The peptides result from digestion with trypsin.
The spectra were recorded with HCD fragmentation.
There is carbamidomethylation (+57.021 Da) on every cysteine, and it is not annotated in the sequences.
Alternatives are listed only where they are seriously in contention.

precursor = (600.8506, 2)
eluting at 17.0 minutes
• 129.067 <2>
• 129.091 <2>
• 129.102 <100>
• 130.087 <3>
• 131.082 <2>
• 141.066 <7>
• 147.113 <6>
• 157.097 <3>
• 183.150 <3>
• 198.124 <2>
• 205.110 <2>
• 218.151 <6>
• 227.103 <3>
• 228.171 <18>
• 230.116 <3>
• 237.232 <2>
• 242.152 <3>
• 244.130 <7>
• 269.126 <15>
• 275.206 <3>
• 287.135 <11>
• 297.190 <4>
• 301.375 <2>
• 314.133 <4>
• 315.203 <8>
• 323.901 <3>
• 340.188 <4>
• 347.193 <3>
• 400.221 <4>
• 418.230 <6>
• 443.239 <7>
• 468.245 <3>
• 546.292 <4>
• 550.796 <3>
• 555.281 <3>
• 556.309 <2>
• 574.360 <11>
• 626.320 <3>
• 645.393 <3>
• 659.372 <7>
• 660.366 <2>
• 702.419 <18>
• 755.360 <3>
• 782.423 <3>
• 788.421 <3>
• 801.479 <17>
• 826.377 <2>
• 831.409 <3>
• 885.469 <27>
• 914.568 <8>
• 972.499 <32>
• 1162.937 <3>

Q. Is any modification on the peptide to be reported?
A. Modifications to report: none.

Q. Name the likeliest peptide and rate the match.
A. GTQIVGAPTTKK
ID confidence: 0.99

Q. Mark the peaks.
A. 129.102 (y1-H2O) | 702.419 (y7) | 801.479 (y8) | 269.126 (b3-H2O) | 574.360 (y5) | 287.135 (b3) | 914.568 (y9) | 141.066 (b2-H2O) | 147.113 (y1) | 400.221 (b4) | 130.087 (y1-NH3) | 645.393 (y6) | 275.206 (y2) | 556.309 (b6) | 131.082 (a2)